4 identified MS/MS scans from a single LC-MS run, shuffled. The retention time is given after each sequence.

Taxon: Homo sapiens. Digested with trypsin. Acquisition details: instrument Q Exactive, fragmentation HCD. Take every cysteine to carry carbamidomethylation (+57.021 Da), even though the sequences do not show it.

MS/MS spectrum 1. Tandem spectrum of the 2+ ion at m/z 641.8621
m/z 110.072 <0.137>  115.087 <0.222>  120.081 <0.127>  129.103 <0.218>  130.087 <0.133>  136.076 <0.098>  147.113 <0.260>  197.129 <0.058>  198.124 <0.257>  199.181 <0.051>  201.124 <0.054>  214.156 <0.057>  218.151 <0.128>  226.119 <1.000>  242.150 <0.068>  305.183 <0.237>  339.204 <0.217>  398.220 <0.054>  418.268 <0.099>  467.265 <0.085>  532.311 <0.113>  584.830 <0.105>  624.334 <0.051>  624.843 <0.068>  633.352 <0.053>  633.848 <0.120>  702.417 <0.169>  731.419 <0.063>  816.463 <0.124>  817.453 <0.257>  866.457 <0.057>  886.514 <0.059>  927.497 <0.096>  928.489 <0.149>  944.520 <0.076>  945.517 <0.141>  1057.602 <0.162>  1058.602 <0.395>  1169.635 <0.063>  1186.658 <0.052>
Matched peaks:
ion	m/z
y1 +K	147.11
y2 +A	218.15
y3 +S	305.18
y4 +L	418.27
y5 +N	532.31
y7 +GL	702.42
y8 +N	816.46
y9 +Q	944.52
y10 +L	1057.60
b2 +PQ	226.12
b3 +L	339.20
b4 +Q	467.27
y1-H2O	129.10
y1-NH3	130.09
y2-NH3	201.12
y9-NH3	927.50
a2	198.12
p-NH3^2	633.35
internal QL-CO	214.16
internal QL	242.15
Interpretation: PQLQNGLNLSAK - 0.99
Retention time: 45.1 min

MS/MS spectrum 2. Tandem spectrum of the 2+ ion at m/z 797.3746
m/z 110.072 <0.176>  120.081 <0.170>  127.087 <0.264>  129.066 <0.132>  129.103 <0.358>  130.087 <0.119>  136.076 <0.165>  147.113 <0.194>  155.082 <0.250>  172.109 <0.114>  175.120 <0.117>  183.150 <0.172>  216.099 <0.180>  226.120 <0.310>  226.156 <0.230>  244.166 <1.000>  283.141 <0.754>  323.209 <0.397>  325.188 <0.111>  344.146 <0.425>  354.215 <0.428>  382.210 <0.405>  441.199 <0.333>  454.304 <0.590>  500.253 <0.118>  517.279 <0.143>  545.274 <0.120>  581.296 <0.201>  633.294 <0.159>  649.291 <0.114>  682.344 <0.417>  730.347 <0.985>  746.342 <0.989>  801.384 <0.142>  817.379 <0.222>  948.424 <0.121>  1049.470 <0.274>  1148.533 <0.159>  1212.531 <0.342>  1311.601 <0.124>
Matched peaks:
ion	m/z
y5	633.29
y6 +P	730.35
y7 +A	801.38
y8 +M(ox)	948.42
y9 +T	1049.47
y10 +Y	1212.53
y11 +V	1311.60
b2 +GP	155.08
b3 +Q	283.14
b4 +V	382.21
b5 +Y	545.27
y10-CH4SO	1148.53
a2	127.09
a4	354.22
a5	517.28
internal PPK	323.21
internal PQV	325.19
internal PPKEE	581.30
imm(Y)	136.08
Interpretation: GPQVYTM(ox)APPKEEM - 0.90; or GPQVYTMAP(ox)PKEEM - 0.05
These differ only in where the modification sits.
Retention time: 40.0 min

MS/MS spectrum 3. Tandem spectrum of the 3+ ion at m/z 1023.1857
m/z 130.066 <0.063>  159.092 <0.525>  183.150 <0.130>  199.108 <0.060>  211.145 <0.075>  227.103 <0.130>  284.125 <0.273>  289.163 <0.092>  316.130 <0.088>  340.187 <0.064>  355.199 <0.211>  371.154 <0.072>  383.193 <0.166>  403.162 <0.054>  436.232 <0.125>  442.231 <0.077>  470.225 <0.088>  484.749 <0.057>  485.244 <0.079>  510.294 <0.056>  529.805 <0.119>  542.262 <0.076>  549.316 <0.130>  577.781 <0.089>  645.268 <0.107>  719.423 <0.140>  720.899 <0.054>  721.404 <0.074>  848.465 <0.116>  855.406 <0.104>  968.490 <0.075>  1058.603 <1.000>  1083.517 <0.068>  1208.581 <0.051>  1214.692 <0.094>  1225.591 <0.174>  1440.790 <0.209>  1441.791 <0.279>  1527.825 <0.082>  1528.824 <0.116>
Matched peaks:
ion	m/z
y3 +GGR	289.16
y4 +F	436.23
y5 +I	549.32
y7 +GI	719.42
y8 +E	848.47
y10 +PI	1058.60
y10^2	529.81
y12 +GV	1214.69
y14 +PE	1440.79
y14^2	720.90
y15 +S	1527.83
b2 +TP	199.11
b6	645.27
b8 +PI	855.41
b9 +I	968.49
b10 +D	1083.52
b12 +AA	1225.59
internal PI-CO	183.15
internal PI	211.15
internal PE	227.10
internal PEG	284.13
internal WE	316.13
internal PIE	340.19
internal SPEG	371.15
internal PEGV	383.19
internal WES	403.16
internal PIIDA	510.29
imm(W)	159.09
y14^2+i	721.40
y14+i	1441.79
y15+i	1528.82
Interpretation: TPASQCPIIDAAWESPEGVPIEGIIFGGR - 0.99
Retention time: 57.3 min

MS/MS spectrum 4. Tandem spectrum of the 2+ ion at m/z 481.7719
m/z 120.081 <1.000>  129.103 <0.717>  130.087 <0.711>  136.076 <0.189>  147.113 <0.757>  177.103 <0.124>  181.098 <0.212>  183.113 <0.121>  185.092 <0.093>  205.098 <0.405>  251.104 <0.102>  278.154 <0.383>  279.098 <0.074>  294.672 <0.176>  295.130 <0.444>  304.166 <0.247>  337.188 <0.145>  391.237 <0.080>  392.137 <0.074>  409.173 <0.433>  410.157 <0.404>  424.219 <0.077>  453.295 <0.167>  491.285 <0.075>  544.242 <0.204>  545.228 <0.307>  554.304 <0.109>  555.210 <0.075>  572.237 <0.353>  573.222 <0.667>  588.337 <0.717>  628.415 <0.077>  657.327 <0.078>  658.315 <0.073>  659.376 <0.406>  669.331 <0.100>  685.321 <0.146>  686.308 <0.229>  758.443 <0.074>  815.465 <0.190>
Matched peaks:
ion	m/z
y1 +K	147.11
y5	491.29
y6 +P	588.34
y6^2	294.67
y7 +A	659.38
y8 +V	758.44
y9 +G	815.47
b2 +FG	205.10
b3 +V	304.17
y1-H2O	129.10
y1-NH3	130.09
a2	177.10
imm(F)	120.08
Interpretation: FGVAPGTSVK - 0.99
Retention time: 53.8 min